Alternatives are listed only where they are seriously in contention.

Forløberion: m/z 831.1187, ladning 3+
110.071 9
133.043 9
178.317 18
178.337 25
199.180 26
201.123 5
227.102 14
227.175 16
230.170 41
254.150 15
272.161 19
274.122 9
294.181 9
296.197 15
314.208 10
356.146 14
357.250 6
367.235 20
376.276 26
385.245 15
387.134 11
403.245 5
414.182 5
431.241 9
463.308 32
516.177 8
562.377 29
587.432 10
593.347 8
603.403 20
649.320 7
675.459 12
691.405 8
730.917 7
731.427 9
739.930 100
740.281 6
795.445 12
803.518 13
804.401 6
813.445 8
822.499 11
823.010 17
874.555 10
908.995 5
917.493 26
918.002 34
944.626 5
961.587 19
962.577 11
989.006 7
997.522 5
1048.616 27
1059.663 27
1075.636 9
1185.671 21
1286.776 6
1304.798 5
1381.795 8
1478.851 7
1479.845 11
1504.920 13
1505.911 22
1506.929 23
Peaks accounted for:
- y1 +K(+229.16), 376.276
- y2 +S, 463.308
- y3 +V, 562.377
- y4 +I, 675.459
- y5 +Q, 803.518
- y6 +A, 874.555
- y7 +S, 961.587
- y8 +S, 1048.616
- y9 +H, 1185.671
- y9 2+, 593.347
- y11 +PV, 1381.795
- y11 2+, 691.405
- y12 +P, 1478.851
- y12 2+, 739.930
- y15 2+ +PEE, 917.493
- y16 2+ +C(+57.02), 997.522
- b2 +LL, 227.175
- b3 +S, 314.208
- b4 +A, 385.245
- y12-H2O 2+, 730.917
- y12-NH3 2+, 731.427
- y13-H2O 2+, 795.445
- y15-NH3 2+, 908.995
- y16-NH3 2+, 989.006
- b3-H2O, 296.197
- b4-H2O, 367.235
- a2, 199.180
- a4, 357.250
- internal-LS, 201.123
- internal-PE, 227.102
- internal-LSA-H2O, 254.150
- internal-LSA, 272.161
- internal-LC(+57.02), 274.122
- internal-PPV, 294.181
- internal-PEE, 356.146
- internal-C(+57.02)PE, 387.134
- internal-PPVH, 431.241
- internal-C(+57.02)PEE, 516.177
- internal-PEEPPV, 649.320
- immonium H, 110.071
- immonium C(cam), 133.043
- intact tag, 230.170
- y15 2+ iso1, 918.002
- y12 iso1, 1479.845
First choice: LLSALC(+57.02)PEEPPVHSSAQIVSK(+229.16) (confident)
Mods: carbamidomethylation on C6 and a TMT 6/10/11-plex tag on K21
Chemical formula: C107[13C]4H184N27[15N]O34S
Calculated monoisotopic mass: 2490.3355 Da
Explained intensity: 74%
Cleavages seen: 16 of 20
From protein: Translation initiation factor eIF2B subunit gamma (EIF2B3, Q9NR50)
Position in protein: 329-349
Protein's organism: Homo sapiens
Stretches of unproven order: P7-E9, P11-V12

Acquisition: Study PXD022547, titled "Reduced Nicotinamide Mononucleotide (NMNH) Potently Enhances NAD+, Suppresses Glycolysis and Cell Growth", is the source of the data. Sample: Homo sapiens. Protein cleavage by trypsin. Fragmentation was carried out by HCD, with Orbitrap Fusion Lumos as the instrument.